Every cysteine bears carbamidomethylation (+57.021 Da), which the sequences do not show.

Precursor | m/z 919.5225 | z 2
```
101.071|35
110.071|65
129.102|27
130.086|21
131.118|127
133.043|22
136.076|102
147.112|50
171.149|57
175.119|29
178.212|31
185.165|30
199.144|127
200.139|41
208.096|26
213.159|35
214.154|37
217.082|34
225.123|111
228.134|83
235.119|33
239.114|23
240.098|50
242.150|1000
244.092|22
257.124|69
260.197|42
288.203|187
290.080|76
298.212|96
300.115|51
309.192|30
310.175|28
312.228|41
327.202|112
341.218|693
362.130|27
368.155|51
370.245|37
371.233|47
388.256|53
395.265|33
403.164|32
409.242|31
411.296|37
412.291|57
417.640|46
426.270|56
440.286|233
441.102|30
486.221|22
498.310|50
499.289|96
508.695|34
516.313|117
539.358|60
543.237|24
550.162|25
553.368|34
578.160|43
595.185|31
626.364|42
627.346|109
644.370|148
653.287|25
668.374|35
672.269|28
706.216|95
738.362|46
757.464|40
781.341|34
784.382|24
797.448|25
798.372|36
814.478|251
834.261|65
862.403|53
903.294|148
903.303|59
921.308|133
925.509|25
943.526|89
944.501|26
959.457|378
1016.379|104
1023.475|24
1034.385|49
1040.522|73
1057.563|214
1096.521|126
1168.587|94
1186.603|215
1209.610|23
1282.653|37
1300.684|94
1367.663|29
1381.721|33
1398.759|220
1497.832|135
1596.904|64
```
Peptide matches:
1) IQVVVLENEGLQQQLK 99%
Chemical formula: C81H140N22O26; Theoretical neutral mass: 1837.0309 Da; Error: -0.3 ppm; Intensity explained: 62%; Bonds covered: 14 of 15; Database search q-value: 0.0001; Precursor neutral mass: 1837.030 Da
Fragment assignments: 101.071 immonium Q; 129.102 y1-H2O; 130.086 y1-NH3; 147.112 y1; 171.149 internal VV-CO; 185.165 internal VL-CO; 199.144 internal VV; 200.139 internal QV-CO; 213.159 internal VL; 214.154 a2; 225.123 b2-NH3; 228.134 internal QV; 242.150 b2; 244.092 internal EN; 257.124 internal QQ; 260.197 y2; 298.212 internal VVV; 312.228 internal VVL; 327.202 internal QVV; 341.218 b3; 370.245 y3-H2O; 371.233 y3-NH3; 388.256 y3; 411.296 internal VVVL; 412.291 a4; 426.270 internal QVVV; 440.286 b4; 486.221 internal LENE; 499.289 y4-NH3; 516.313 y4; 539.358 b5; 627.346 y5-NH3; 644.370 y5; 757.464 y6; 797.448 y7-NH3; 814.478 y7; 925.509 y8-H2O; 943.526 y8; 1057.563 y9; 1168.587 y10-H2O; 1186.603 y10; 1282.653 y11-NH3; 1381.721 y12-NH3; 1398.759 y12; 1497.832 y13; 1596.904 y14

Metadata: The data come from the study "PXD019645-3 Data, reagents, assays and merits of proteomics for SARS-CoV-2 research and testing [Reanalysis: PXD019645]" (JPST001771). Sample details: material: cells. For digestion, trypsin was used. Data were collected on Orbitrap Fusion Lumos.